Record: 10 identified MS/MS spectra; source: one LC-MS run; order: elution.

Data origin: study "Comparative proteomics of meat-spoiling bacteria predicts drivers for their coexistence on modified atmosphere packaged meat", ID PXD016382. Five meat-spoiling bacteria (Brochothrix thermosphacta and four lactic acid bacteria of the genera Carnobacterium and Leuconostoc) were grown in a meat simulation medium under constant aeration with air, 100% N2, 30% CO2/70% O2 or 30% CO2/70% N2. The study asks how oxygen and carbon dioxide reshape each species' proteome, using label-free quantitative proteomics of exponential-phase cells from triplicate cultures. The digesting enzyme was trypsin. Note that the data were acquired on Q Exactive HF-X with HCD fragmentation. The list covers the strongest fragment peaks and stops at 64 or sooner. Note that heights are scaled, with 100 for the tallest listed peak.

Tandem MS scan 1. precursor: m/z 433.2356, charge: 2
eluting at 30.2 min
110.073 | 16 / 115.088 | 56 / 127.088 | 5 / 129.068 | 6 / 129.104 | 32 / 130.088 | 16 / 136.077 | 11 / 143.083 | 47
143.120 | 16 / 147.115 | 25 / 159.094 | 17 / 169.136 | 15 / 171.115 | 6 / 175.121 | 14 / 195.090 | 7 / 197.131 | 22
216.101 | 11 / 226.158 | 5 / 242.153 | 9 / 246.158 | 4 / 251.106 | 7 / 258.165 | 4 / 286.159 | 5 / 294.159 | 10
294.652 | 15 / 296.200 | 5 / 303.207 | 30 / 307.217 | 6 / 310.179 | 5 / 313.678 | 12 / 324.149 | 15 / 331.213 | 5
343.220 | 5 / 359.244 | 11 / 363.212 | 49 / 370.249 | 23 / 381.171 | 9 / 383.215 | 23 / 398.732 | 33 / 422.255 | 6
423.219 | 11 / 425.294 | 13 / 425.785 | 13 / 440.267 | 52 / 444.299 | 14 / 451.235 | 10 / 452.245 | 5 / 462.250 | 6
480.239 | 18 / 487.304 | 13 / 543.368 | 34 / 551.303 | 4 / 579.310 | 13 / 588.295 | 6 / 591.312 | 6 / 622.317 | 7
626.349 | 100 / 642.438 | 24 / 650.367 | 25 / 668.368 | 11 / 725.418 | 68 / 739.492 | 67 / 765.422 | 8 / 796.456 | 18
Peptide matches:
  TNYQLAR [0.90]
Elemental formula: C37H60N12O12
Bond coverage: 5 of 6
Protein: PDZ domain-containing protein (KII88_06880, A0AB35G0W8)
Position in protein: 319-325
Marked peaks:
650.367: y(5)
175.121: y(1)
487.304: y(4)
136.077: Y immonium
216.101: b(2)
359.244: y(3)
246.158: y(2)

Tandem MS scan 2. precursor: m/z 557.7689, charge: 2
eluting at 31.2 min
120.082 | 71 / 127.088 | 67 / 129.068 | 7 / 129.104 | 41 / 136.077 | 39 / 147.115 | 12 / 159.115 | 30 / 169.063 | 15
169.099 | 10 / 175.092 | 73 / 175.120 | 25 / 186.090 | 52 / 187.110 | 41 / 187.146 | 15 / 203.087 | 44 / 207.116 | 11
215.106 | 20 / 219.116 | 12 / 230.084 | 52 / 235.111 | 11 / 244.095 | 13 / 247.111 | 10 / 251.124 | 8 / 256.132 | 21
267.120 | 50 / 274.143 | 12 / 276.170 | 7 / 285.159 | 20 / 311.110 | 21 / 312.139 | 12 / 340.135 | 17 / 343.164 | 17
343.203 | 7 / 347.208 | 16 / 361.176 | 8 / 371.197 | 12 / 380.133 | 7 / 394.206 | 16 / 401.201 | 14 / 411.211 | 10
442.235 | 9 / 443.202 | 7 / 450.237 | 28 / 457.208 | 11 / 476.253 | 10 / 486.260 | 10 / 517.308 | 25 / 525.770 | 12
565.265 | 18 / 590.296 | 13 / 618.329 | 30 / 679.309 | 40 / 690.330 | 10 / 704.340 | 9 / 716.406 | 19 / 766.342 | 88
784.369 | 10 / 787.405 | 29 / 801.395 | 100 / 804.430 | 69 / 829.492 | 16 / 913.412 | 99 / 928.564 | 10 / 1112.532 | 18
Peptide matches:
  YM[+15.9949]SVSEINR [0.90]
Elemental formula: C46H75N13O17S
Bond coverage: 3 of 8
Protein: DNA topoisomerase 4 subunit A (parC, A0AB35FX52)
Position in protein: 720-728
Marked peaks:
804.430: y(7)
136.077: Y immonium
618.329: y(5)
787.405: y(7)-NH3
175.120: y(1)
311.110: b(2)
394.206: y(7)-NH3(2+)
380.133: b(3)-H2O

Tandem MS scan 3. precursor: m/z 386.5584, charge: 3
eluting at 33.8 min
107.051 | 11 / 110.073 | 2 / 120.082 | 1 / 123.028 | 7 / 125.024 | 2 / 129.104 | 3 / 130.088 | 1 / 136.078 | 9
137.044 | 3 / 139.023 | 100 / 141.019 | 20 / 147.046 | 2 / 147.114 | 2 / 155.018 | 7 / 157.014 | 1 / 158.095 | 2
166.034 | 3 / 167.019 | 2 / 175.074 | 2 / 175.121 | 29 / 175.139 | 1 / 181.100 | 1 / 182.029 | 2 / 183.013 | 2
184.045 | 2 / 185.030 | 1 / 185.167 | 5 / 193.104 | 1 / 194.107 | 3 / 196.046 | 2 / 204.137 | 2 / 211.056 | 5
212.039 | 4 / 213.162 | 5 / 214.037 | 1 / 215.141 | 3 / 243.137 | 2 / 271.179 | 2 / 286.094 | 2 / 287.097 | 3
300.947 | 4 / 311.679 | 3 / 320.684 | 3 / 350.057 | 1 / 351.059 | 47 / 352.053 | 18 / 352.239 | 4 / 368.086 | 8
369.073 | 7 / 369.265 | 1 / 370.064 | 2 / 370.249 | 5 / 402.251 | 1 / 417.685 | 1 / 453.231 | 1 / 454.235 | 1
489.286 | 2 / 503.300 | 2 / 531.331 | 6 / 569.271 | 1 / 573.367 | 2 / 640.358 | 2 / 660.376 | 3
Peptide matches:
  YQIIHTVQR [0.90]
Elemental formula: C52H84N16O14
Bond coverage: 4 of 8
Protein: bis(5'-nucleosyl)-tetraphosphatase (symmetrical) (yqeK, A0AB35FY32)
Position in protein: 162-170
Marked peaks:
175.121: y(1)
136.078: Y immonium
311.679: y(5)-H2O(2+)
320.684: y(5)(2+)
640.358: y(5)
503.300: y(4)
158.095: y(1)-NH3
110.073: H immonium
489.286: y(8)-NH3(2+)
402.251: y(3)

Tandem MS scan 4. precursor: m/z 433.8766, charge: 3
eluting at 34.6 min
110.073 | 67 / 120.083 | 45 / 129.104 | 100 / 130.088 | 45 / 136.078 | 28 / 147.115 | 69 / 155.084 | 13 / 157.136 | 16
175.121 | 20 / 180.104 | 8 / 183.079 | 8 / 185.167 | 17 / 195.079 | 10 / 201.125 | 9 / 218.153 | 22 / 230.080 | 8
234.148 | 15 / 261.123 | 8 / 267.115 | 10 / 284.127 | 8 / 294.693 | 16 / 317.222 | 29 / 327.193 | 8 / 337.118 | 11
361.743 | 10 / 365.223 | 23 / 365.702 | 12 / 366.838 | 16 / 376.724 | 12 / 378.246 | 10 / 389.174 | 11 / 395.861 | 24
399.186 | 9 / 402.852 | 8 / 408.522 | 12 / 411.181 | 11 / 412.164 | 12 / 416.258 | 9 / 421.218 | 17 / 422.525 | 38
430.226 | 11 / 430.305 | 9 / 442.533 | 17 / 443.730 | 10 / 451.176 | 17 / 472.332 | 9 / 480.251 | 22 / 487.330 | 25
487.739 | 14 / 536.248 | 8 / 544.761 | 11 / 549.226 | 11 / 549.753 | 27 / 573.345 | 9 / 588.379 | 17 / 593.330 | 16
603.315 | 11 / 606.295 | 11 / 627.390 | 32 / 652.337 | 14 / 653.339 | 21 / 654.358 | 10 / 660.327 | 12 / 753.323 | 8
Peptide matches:
  NPNDEHLDFAK [0.99]
Elemental formula: C56H82N16O20
Bond coverage: 9 of 10
Marked peaks:
129.104: y(1)-H2O
147.115: y(1)
110.073: H immonium
120.083: F immonium
130.088: y(1)-NH3
395.861: y(10)(3+)
365.223: y(3)
480.251: y(4)
218.153: y(2)
421.218: y(7)-H2O(2+)
487.739: y(8)(2+)
365.702: y(6)(2+)
544.761: y(9)(2+)
430.226: y(7)(2+)
195.079: b(2)-NH3
201.125: y(2)-NH3
536.248: y(9)-NH3(2+)

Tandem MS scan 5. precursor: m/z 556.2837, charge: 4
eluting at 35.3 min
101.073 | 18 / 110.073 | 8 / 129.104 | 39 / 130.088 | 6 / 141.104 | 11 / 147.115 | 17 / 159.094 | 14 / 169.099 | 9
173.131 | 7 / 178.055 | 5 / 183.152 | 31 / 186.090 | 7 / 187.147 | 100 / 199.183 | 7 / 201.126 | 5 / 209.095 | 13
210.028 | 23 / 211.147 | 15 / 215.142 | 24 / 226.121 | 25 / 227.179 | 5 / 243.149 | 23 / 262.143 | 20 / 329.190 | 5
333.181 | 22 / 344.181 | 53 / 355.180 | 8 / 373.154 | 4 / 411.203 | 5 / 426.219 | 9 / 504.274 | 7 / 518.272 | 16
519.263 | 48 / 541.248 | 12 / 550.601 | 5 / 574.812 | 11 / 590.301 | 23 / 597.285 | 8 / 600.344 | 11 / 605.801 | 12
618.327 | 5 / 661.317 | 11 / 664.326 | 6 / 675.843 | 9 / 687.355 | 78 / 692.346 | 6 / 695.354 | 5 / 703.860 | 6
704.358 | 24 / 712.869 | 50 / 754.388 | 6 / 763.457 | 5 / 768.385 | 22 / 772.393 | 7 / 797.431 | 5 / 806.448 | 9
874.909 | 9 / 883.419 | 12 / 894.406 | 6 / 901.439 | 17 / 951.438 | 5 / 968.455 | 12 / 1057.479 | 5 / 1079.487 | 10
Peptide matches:
  TINKPQDTHISDGQPAWADK [0.99]
Elemental formula: C96H148N28O33
Bond coverage: 15 of 19
Protein: RsmF rRNA methyltransferase first C-terminal domain-containing protein (KII88_07430, A0AB35G068)
Position in protein: 251-270
Marked peaks:
187.147: a(2)
687.355: y(6)
344.181: y(6)(2+)
519.263: y(4)
129.104: y(1)-H2O
226.121: int PQ
215.142: b(2)
704.358: b(13)(2+)
243.149: int NK
590.301: y(5)
768.385: b(14)(2+)
333.181: y(3)
262.143: y(2)
101.073: Q immonium
147.115: y(1)
518.272: b(9)(2+)
159.094: W immonium
541.248: int PAWAD
883.419: y(16)(2+)
574.812: b(10)(2+)
141.104: int PA-CO
675.843: b(12)(2+)
426.219: int PAWA
169.099: int PA
874.909: y(16)-NH3(2+)
355.180: int PAW
110.073: H immonium
186.090: int GQ
173.131: int IS-CO
130.088: y(1)-NH3
692.346: int PQDTHI
201.126: int IS
618.327: b(11)(2+)
329.190: b(3)
695.354: b(13)-H2O(2+)
1057.479: y(10)-NH3
797.431: b(7)
373.154: int WAD

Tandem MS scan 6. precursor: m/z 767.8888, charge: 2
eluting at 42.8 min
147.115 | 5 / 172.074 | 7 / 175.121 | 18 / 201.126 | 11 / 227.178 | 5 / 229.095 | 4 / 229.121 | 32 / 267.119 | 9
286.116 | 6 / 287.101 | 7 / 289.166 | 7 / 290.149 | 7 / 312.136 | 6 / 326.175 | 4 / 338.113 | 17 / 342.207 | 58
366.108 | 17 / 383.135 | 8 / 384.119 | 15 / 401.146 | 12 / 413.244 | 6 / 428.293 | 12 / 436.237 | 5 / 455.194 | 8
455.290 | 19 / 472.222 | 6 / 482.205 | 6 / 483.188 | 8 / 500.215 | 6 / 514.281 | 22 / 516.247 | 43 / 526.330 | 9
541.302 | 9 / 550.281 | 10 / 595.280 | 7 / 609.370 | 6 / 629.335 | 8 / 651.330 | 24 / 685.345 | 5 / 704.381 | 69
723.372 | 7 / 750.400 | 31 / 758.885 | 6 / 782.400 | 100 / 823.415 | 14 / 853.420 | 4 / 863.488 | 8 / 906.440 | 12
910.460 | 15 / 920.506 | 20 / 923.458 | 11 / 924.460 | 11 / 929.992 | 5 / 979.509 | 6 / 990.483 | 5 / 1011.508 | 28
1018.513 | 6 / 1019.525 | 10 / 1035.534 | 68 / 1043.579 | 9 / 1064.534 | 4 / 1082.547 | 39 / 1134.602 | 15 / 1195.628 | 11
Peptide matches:
  [-17.0265]-QITETGVGHIPEDR [0.90]
Elemental formula: C65H103N19O24
Bond coverage: 7 of 13
Marked peaks:
516.247: y(4)
175.121: y(1)
823.415: y(7)
906.440: b(9)
1019.525: b(10)
550.281: b(11)-NH3(2+)
629.335: y(5)
290.149: y(2)
595.280: b(6)-H2O
979.509: y(9)
758.885: precursor-H2O(2+)
326.175: b(3)
Looks chimeric with: GGNGDVNGIVTNFNR, charge 2, m/z 767.37; its peaks: b(3) 229.095, b(4) 286.116, y(2) 289.166, b(5) 401.146, y(3) 436.237, b(6) 500.215, y(5) 651.330, y(6) 750.400, y(7) 863.488, y(8) 920.506

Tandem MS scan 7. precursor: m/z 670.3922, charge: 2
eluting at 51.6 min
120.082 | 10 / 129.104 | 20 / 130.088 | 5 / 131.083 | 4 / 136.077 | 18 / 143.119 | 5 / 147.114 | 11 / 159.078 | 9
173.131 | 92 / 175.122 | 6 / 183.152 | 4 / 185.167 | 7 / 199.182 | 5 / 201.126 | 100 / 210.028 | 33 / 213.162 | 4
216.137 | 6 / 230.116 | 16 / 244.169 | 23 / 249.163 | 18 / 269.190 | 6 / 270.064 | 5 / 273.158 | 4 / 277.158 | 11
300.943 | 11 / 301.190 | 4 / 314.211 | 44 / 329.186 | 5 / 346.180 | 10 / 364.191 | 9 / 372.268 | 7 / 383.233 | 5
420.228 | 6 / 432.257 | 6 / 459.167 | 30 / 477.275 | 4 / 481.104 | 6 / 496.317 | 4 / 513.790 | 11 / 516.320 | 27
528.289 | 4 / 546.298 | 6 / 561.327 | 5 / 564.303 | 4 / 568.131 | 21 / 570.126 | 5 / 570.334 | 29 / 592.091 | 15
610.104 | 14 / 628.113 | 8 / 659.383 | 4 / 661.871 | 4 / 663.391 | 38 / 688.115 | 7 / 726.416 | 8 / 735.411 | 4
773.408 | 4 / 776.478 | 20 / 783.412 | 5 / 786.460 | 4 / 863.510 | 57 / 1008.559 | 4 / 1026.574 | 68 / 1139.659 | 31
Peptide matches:
  SIIYSLFGSKPK [0.99]
Elemental formula: C64H102N14O17
Bond coverage: 9 of 11
Marked peaks:
201.126: b(2)
173.131: a(2)
1026.574: y(9)
863.510: y(8)
314.211: b(3)
663.391: y(6)
1139.659: y(10)
570.334: y(10)(2+)
516.320: y(5)
244.169: y(2)
129.104: y(1)-H2O
776.478: y(7)
136.077: Y immonium
249.163: int IY-CO
147.114: y(1)
513.790: y(9)(2+)
277.158: int IY
120.082: F immonium
346.180: int IYS-H2O
364.191: int IYS
372.268: y(3)
546.298: b(5)-H2O
420.228: int FGSK
216.137: int SK
432.257: y(8)(2+)
130.088: y(1)-NH3
561.327: y(10)-H2O(2+)
477.275: b(4)
273.158: int GSK
1008.559: y(9)-H2O
659.383: b(6)-H2O

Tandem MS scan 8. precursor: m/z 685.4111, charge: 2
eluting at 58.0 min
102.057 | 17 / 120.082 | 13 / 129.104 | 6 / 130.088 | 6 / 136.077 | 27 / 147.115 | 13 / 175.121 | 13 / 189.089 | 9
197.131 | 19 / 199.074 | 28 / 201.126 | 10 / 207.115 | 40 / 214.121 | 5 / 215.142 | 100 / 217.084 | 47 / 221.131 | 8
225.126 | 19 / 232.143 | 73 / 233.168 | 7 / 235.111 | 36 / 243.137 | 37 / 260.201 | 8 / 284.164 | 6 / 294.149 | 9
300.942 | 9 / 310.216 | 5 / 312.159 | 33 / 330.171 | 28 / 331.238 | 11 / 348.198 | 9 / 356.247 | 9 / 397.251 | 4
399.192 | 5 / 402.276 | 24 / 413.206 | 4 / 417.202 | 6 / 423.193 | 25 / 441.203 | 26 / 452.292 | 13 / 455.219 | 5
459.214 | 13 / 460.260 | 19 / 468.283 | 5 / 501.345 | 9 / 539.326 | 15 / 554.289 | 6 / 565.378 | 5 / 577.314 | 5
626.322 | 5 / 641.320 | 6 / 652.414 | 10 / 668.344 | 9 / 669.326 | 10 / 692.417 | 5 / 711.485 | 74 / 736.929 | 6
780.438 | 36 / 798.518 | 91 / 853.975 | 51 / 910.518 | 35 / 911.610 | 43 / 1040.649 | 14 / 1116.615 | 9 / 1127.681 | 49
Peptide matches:
  ELSELSPLVAAIK [0.99]
Elemental formula: C62H108N14O20
Bond coverage: 10 of 12
Marked peaks:
215.142: a(2)
798.518: y(8)
711.485: y(7)
1127.681: y(11)
217.084: int SE
911.610: y(9)
243.137: b(2)
312.159: b(3)-H2O
199.074: int SE-H2O
330.171: b(3)
441.203: b(4)-H2O
402.276: y(4)
225.126: b(2)-H2O
102.057: a(1)
1040.649: y(10)
147.115: y(1)
452.292: int PLVAA
459.214: b(4)
331.238: y(3)
201.126: int LS
189.089: int SE-CO
501.345: y(5)
356.247: y(7)(2+)
260.201: y(2)
641.320: b(6)-H2O
554.289: b(5)-H2O
130.088: y(1)-NH3
129.104: y(1)-H2O
417.202: int SELS
310.216: int PLV
565.378: int PLVAAI
397.251: int SPLV

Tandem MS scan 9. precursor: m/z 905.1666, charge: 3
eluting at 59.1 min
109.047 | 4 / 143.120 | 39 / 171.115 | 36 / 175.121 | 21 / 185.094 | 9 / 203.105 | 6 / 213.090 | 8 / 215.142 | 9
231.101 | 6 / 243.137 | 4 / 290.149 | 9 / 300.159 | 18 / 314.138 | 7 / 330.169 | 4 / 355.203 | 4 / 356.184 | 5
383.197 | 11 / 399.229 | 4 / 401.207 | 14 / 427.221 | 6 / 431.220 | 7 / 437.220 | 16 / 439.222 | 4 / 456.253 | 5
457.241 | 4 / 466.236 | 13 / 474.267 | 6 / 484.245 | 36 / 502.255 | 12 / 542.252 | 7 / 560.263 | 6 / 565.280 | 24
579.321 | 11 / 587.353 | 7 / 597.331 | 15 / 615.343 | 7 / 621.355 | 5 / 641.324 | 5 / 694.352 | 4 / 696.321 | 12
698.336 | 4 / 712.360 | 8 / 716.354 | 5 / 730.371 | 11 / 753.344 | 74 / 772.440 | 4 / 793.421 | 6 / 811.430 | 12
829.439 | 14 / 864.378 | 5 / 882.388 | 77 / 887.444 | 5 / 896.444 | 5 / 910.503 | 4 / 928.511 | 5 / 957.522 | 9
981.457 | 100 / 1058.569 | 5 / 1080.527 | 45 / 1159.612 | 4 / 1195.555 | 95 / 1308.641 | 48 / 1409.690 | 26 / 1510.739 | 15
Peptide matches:
  EIPGAPHEVLLVLDATTGQNALQQAK [0.90]
Elemental formula: C119H197N33O39
Bond coverage: 7 of 25
Marked peaks:
957.522: y(9)
215.142: a(2)
587.353: y(5)
474.267: y(4)
1058.569: y(10)
243.137: b(2)
772.440: y(7)
457.241: y(4)-NH3
1159.612: y(11)
Looks chimeric with: GIETTLDVVEGMQFDR, charge 2, m/z 905.45; its peaks: b(2) 171.115, y(1) 175.121, y(2) 290.149, b(3) 300.159, b(4) 401.207, y(3) 437.220, b(5) 502.255, y(4) 565.280, b(6) 615.343, y(5) 696.321, b(7) 730.371, y(6) 753.344, b(8) 829.439, y(7) 882.388, b(9) 928.511, y(8) 981.457, y(9) 1080.527, y(10) 1195.555, y(11) 1308.641, y(12) 1409.690, y(13) 1510.739

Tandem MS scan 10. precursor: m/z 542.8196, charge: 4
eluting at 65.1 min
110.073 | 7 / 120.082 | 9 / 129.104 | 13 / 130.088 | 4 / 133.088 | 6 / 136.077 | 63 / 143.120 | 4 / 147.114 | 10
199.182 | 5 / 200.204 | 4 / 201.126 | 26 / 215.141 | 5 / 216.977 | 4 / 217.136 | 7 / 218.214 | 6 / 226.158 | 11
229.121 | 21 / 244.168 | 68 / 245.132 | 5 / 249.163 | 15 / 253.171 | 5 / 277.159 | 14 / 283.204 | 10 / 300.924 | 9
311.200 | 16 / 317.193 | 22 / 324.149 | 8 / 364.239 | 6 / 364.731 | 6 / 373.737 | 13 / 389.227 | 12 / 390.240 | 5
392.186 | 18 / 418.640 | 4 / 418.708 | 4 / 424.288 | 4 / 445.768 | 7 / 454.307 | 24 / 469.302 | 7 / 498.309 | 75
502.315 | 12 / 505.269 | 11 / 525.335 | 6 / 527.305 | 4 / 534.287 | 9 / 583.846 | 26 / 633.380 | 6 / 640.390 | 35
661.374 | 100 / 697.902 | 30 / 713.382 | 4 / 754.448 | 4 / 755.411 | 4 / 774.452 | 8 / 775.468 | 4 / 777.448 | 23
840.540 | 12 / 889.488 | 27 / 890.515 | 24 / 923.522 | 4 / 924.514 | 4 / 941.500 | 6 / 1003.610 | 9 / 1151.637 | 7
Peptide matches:
  LRLDYLDLYLIHWPLPK [0.99]
Elemental formula: C107H162N24O24
Bond coverage: 12 of 16
Marked peaks:
661.374: b(5)
498.309: b(4)
244.168: y(2)
136.077: Y immonium
640.390: y(5)
697.902: y(11)(2+)
889.488: b(7)
201.126: int LD-CO
583.846: y(9)(2+)
454.307: y(4)
777.448: y(6)
229.121: int LD
392.186: int LDY
249.163: int YL-CO
277.159: int YL
129.104: y(1)-H2O
389.227: y(6)(2+)
502.315: y(8)(2+)
226.158: y(2)-H2O
505.269: int LDYL
147.114: y(1)
534.287: int IHWP
1003.610: y(8)
774.452: b(6)
324.149: int HW
110.073: H immonium
445.768: y(7)(2+)
633.380: a(5)
364.239: int LIH
390.240: int LYL
253.171: b(2)-NH3
754.448: y(12)(2+)
130.088: y(1)-NH3
527.305: int YLIH